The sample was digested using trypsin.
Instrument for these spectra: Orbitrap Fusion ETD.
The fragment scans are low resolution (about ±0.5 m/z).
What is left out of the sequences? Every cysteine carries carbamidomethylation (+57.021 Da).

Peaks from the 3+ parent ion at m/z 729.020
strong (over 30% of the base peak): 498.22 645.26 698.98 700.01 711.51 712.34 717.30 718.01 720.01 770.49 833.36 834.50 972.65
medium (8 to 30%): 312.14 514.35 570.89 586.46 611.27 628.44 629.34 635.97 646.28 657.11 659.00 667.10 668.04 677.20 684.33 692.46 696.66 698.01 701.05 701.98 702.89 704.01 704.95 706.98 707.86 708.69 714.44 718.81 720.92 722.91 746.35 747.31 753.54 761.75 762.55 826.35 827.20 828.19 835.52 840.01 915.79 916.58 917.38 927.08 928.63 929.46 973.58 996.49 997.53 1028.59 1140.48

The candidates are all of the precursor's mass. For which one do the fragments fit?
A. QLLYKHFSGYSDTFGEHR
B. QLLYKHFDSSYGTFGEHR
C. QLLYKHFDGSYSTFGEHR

Final answer: C, QLLYKHFDGSYSTFGEHR. Looking at matched b and y ions, we get 13 for A, 15 for B and 18 for C.

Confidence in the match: 0.99
Peak annotations:
312.14,y2
498.22,y4
570.89,y10 2+
586.46,b10-H2O 2+
628.44,y11 2+ or b5-H2O
645.26,y5
701.98,y12 2+
711.51,b12-H2O 2+
746.35,y6
770.49,y13 2+
833.36,y7
915.79,y15 2+
972.65,y16 2+
996.49,y8
1140.48,y10